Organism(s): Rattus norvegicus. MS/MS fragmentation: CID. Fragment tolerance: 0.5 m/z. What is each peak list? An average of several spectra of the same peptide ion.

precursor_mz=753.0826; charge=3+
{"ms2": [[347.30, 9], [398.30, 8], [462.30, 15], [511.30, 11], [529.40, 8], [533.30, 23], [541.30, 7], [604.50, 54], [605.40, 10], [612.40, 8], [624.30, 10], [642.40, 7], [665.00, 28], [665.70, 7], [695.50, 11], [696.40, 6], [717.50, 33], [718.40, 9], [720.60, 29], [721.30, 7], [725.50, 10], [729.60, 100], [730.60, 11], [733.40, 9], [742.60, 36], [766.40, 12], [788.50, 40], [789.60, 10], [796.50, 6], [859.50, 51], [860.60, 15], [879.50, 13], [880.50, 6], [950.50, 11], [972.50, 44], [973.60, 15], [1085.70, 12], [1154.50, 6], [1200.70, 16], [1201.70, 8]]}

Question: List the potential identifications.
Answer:
1. RMVQEREKDILAAIAADLSK | 99%

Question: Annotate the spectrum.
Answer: y3 at 347.30; y4 at 462.30; y5 at 533.30; y6 at 604.50; y7 at 717.50; y8 at 788.50; y9 at 859.50; y10 at 972.50; y11 at 1085.70; y12 at 1200.70; y13++ at 665.00; y14++ at 729.60; b8++ at 529.40; y14-H2O++ at 720.60; b9-H2O at 1154.50; y6 M+1 at 605.40; y7 M+1 at 718.40; y8 M+1 at 789.60; y9 M+1 at 860.60; y10 M+1 at 973.60; y12 M+1 at 1201.70

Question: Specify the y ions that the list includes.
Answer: y3, y4, y5, y6, y7, y8, y9, y10, y11, y12, y13 and y14.